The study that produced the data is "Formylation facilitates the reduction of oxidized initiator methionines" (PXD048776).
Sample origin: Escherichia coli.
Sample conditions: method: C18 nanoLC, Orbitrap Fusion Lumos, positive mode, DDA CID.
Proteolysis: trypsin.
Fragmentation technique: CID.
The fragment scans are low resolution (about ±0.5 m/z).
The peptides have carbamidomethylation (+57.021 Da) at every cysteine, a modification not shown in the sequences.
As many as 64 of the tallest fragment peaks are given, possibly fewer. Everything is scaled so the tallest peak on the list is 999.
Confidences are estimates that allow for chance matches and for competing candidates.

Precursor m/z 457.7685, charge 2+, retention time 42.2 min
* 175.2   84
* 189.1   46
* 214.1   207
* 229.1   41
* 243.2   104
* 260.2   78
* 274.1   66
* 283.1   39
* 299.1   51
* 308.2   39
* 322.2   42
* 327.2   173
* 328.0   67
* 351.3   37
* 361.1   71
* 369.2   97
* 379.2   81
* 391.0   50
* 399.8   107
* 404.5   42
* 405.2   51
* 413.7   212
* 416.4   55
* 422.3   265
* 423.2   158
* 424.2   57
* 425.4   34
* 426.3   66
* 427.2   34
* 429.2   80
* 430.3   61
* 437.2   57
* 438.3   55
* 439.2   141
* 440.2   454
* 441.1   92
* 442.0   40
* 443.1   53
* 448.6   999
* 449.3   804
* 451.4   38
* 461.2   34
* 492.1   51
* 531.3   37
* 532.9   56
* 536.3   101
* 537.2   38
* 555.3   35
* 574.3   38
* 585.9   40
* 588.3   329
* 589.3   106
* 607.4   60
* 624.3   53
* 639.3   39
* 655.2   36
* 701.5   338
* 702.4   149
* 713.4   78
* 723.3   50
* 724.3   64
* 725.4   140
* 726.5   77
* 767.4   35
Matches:
1. VNIGAAELK (confidence 90%)
Mods: none
Calculated monoisotopic mass: 913.5233 Da
Error: -0.9 ppm
Share of listed intensity explained: 35%
Source protein: Uracil permease (uraA, P0AGM8)
Residues: 382-390
Residues whose order the peaks leave open: V1-N2, A5-E7, L8-K9
Annotation: 214.1 is b2, 243.2 is y2-NH3, 260.2 is y2, 327.2 is b3, 437.2 is b5-H2O, 448.6 is prec-H2O 2+, 531.3 is y5, 588.3 is y6, 589.3 is y6 iso1, 701.5 is y7, 702.4 is y7 iso1